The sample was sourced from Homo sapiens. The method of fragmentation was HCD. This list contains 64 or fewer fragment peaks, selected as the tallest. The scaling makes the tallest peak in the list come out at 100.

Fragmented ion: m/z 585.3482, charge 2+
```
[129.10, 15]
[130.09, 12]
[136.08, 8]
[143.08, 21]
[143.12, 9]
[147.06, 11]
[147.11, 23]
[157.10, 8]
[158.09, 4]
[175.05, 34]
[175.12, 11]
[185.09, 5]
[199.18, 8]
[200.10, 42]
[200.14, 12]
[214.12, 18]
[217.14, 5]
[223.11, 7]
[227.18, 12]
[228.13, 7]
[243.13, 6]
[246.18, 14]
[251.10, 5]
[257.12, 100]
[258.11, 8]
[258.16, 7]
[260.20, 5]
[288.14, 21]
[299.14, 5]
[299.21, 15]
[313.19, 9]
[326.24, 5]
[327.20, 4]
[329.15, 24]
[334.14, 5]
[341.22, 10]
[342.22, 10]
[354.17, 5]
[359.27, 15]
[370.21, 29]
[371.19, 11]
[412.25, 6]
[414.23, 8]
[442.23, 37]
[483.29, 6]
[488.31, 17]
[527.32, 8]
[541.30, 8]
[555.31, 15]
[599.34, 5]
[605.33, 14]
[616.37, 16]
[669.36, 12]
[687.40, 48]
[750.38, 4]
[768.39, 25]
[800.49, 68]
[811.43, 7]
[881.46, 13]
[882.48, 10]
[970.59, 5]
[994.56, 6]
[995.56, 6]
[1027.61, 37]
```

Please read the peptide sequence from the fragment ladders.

A neutral mass of 1168.682 Da follows from the precursor at m/z 585.3482 with charge 2+.

Start at 19.018 (water plus a proton) and follow the y series from the C-terminus:
y1 147.11: +128.09 = K
y2 246.18: +99.07 = V
y3 359.27: +113.09 = L/I
y4 488.31: +129.04 = E
y5 616.37: +128.06 = Q
y6 687.40: +71.03 = A
y7 800.49: +113.09 = L/I
y9 970.59: +170.10 = a gap (could be A + V, or G + L/I, in either order)
y10 1027.61: +57.02 = G
Taking the last y ion from MH+ leaves 142.08 = tentatively A + A

The b series is read from the N-terminus and starts from a proton (1.007):
b? 143.08: +142.07 = tentatively A + A
b? 200.10: +57.02 = G
b? 257.12: +57.02 = G
b? 370.21: +113.09 = L/I
b? 483.29: +113.08 = L/I
b? 811.43: +328.14 = an unread stretch
Between the last b ion and the whole peptide (MH+ - H2O): 340.25 = an unread stretch

Putting the steps together: (142.07 Da)GGLLAQELVK. This is not a full sequence. Read L as L or I.

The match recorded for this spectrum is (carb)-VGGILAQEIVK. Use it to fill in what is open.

142.07: (carb)-V, 142.074 by calculation
Its calculated mass is 1168.682 Da, and the precursor gives 1168.682.

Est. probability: 0.99
Fragment matches:
mz,ion
129.10,y1-H2O+
130.09,y1-NH3+
143.08,b1+
147.11,y1+
199.18,int IL-CO
200.10,b2+
227.18,int IL
228.13,int GGI
243.13,int EI
246.18,y2+
257.12,b3+
258.11,int QE
313.19,int LAQ
329.15,int AQE
341.22,int GGIL
342.22,a4+
359.27,y3+
370.21,b4+
371.19,int QEI
442.23,int LAQE
483.29,b5+
488.31,y4+
599.34,y5-NH3+
616.37,y5+
687.40,y6+
800.49,y7+
811.43,b8+
970.59,y9+
1027.61,y10+